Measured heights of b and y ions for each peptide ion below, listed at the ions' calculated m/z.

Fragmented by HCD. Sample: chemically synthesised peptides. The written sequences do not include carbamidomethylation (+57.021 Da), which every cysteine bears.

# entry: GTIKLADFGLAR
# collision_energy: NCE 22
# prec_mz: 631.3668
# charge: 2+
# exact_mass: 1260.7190
Ion m/z,RA,Ion
175.1190,0.03,y1
400.2554,0.13,b4
416.2616,0.04,y4
495.7902,0.48,y9^2
513.3395,0.39,b5
552.3322,0.24,y10^2
563.3300,1.00,y5
584.3766,0.18,b6
678.3569,0.26,y6
699.4036,0.78,b7
749.3940,0.79,y7
862.4781,0.90,y8
990.5731,0.21,y9
//

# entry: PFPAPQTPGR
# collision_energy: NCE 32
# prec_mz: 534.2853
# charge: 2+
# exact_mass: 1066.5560
Ion m/z,RA,Ion
175.1190,0.01,y1
245.1284,0.27,b2
328.1797,0.64,y6^2
329.1932,0.04,y3
342.1812,0.03,b3
363.6983,0.04,y7^2
412.2247,0.28,y8^2
413.2183,0.04,b4
430.2408,0.05,y4
485.7589,0.09,y9^2
558.2994,0.03,y5
638.3297,0.01,b6
655.3522,0.51,y6
726.3893,0.10,y7
823.4421,1.00,y8
970.5105,0.03,y9
//

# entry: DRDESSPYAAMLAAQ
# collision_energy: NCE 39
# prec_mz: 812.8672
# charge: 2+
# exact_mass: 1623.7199
Ion m/z,RA,Ion
147.0764,1.00,y1
218.1135,0.34,y2
272.1353,0.05,b2
289.1506,0.04,y3
387.1623,0.06,b3
394.1645,0.19,b7^2
475.6961,0.17,b8^2
511.2147,0.41,b9^2
516.2049,0.05,b4
546.7333,0.13,b10^2
603.2369,0.06,b5
690.2689,0.23,b6
950.3850,0.25,b8
1021.4221,0.26,b9
1092.4592,0.64,b10
1223.4998,0.25,b11
//

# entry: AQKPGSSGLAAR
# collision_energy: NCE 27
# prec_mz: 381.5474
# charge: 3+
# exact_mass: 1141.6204
Ion m/z,RA,Ion
159.1002,0.03,y3^2
175.1190,0.14,y1
200.1030,0.19,b2
215.6423,0.07,y4^2
244.1530,0.02,y5^2
246.1561,0.19,y2
285.1557,0.01,b6^2
287.6690,0.02,y6^2
317.1932,1.00,y3
328.1979,0.01,b3
328.6718,0.01,b7^2
357.1825,0.02,b8^2
408.2221,0.40,y9^2
413.7245,0.01,b9^2
430.2773,0.24,y4
472.2696,0.87,y10^2
482.2722,0.01,b5
487.2987,0.46,y5
536.2989,0.06,y11^2
569.3042,0.04,b6
574.3307,0.17,y6
656.3362,0.02,b7
661.3628,0.06,y7
713.3577,0.14,b8
718.3842,0.13,y8
815.4370,0.58,y9
826.4418,0.01,b9
//

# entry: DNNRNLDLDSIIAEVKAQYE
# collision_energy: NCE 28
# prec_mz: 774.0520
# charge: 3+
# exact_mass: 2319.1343
Ion m/z,RA,Ion
148.0604,0.35,y1
311.1237,0.49,y2
478.2332,0.08,b8^2
510.2195,0.08,y4
535.7467,0.20,b9^2
579.2627,0.71,b10^2
635.8047,0.26,b11^2
638.3144,0.32,y5
683.3484,0.05,y12^2
692.3468,0.20,b12^2
727.3482,0.11,b6
727.8654,0.11,b13^2
737.3828,0.33,y6
842.3751,0.24,b7
866.4254,0.54,y7
937.4625,1.00,y8
941.4869,0.12,b17^2
955.4592,0.11,b8
1005.5162,0.62,b18^2
1050.5466,0.48,y9
1070.4861,0.12,b9
1087.0479,0.09,b19^2
1157.5182,0.30,b10
1270.6022,0.42,b11
//

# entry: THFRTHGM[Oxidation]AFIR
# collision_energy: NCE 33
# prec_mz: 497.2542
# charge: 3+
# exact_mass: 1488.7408
Ion m/z,RA,Ion
175.1190,0.43,y1
239.1139,0.61,b2
288.2030,0.08,y2
327.1756,0.03,y5^2
386.1823,0.02,b3
390.6986,0.04,b6^2
419.2094,0.09,b7^2
424.2158,0.04,y7^2
435.2714,0.04,y3
492.7271,0.10,b8^2
506.3085,0.21,y4
528.2456,0.09,b9^2
542.2834,0.03,b4
552.7902,0.03,y9^2
626.3244,1.00,y10^2
653.3439,0.05,y5
694.8539,0.04,y11^2
710.3654,0.13,y6
780.3900,0.03,b6
//